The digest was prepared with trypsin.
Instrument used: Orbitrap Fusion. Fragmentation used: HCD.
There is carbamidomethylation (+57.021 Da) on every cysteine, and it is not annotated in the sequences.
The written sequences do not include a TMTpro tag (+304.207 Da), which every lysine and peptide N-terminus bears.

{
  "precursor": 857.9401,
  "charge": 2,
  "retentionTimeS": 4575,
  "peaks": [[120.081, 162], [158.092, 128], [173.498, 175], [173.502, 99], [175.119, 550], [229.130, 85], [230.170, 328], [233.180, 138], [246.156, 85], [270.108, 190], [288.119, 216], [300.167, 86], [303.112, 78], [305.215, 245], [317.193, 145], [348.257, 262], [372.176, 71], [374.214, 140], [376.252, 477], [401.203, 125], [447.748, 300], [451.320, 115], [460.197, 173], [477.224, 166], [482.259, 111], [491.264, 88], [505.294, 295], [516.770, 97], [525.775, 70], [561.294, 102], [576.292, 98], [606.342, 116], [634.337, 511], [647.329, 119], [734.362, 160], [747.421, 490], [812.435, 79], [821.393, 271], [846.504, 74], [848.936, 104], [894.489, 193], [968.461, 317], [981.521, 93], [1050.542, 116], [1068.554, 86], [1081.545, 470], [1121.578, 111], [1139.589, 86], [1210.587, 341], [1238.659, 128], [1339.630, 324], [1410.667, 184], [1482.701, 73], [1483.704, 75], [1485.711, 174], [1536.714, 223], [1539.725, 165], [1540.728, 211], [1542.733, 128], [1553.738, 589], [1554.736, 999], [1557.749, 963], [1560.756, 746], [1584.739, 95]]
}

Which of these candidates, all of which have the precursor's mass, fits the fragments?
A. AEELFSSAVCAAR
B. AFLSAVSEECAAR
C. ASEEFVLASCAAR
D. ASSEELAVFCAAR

The peptide is AEELFSSAVCAAR (A). Matched b and y ions: 21 for A, 7 for B, 7 for C and 7 for D.

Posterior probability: 0.99
Assigned peaks: y1 at 175.119; b3 at 634.337; b4 at 747.421; b1 at 376.252; y10 at 1081.545; y11 at 1210.587; y12 at 1339.630; y9 at 968.461; b2 at 505.294; y8 at 821.393; a1 at 348.257; tag ion at 305.215; b5 at 894.489; y4-NH3 at 460.197; y4 at 477.224; imm. F at 120.081; y7 at 734.362; y3 at 317.193; y1-NH3 at 158.092; b9 at 1238.659; y6 at 647.329; a3 at 606.342; b7-H2O at 1050.542; b8-H2O at 1121.578; p-H2O++ at 848.936; y5 at 576.292; b6 at 981.521; y3-NH3 at 300.167; b8 at 1139.589; b7 at 1068.554; y2-NH3 at 229.130; y2 at 246.156; int(CAA) at 303.112; int(EEL) at 372.176